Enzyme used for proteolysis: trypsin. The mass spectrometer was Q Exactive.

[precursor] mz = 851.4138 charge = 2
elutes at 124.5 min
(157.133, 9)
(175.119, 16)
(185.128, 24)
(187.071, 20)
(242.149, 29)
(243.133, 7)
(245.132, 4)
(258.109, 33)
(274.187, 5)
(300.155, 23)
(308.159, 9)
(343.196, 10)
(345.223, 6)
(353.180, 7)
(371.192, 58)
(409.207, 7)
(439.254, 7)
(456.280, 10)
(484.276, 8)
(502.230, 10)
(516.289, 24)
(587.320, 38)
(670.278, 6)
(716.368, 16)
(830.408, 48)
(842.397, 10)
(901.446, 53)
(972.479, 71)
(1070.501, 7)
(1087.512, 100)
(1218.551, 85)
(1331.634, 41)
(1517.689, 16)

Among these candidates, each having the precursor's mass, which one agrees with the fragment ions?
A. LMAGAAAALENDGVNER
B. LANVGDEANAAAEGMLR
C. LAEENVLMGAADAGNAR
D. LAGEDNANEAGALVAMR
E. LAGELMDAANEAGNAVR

Option: E; peptide: LAGELMDAANEAGNAVR. How many b and y ions match? 2 for A, 3 for B, 3 for C, 6 for D and 17 for E.

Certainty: firm, 99%
Fragment annotation:
mz,ion
157.133,a2
175.119,y1
185.128,b2
187.071,internal GE
242.149,b3
243.133,internal EL
245.132,internal LM
258.109,internal AGE
274.187,y2
300.155,internal GEL
343.196,a4
345.223,y3
353.180,b4-H2O
371.192,b4
456.280,a5
484.276,b5
516.289,y5
587.320,y6
716.368,y7
830.408,y8
901.446,y9
972.479,y10
1087.512,y11
1218.551,y12
1331.634,y13
1517.689,y15